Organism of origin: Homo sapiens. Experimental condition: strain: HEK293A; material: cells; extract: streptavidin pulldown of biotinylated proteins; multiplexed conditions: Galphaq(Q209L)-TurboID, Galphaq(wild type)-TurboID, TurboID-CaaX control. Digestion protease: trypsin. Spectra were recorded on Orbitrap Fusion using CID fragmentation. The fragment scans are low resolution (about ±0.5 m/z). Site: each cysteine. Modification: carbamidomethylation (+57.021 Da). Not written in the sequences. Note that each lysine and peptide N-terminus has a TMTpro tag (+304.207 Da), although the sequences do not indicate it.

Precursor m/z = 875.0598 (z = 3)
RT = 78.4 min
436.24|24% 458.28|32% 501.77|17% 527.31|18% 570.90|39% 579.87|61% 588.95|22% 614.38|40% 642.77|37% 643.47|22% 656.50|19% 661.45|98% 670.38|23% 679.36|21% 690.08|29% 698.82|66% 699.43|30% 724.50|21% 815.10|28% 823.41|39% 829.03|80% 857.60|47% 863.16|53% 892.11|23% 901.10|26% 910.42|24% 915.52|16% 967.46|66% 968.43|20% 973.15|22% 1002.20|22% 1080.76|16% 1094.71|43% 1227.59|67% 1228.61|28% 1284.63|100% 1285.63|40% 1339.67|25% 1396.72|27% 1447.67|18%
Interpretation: HGSGSGQSSSYGPYGSGSGWSSSR
Chance of being right: 0.90
PTMs: only the fixed ones; Molecular formula: C103[13C]7H160N32[15N]2O41; Precursor mass error: -3.0 ppm; Intensity explained: 73%; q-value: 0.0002; Taxon: Homo sapiens; Measured neutral mass: 2622.158 Da
Fragment assignments: 1284.63 (y13), 829.03 (b14++), 1227.59 (y12), 698.82 (b12++), 967.46 (y10), 857.60 (b15++), 1094.71 (b20++), 1285.63 (y13 isotope), 614.38 (y12++), 823.41 (y8), 642.77 (y13++), 458.28 (b7++), 690.08 (b12-H2O++), 1228.61 (y12 isotope), 1396.72 (b12), 901.10 (b16++), 1339.67 (b11), 436.24 (y4), 910.42 (y9), 892.11 (b16-H2O++), 670.38 (b11++), 643.47 (b4), 588.95 (b10++), 973.15 (b18++), 724.50 (y14++), 679.36 (y6), 968.43 (y10 isotope), 1447.67 (y14), 501.77 (b8++), 915.52 (b7)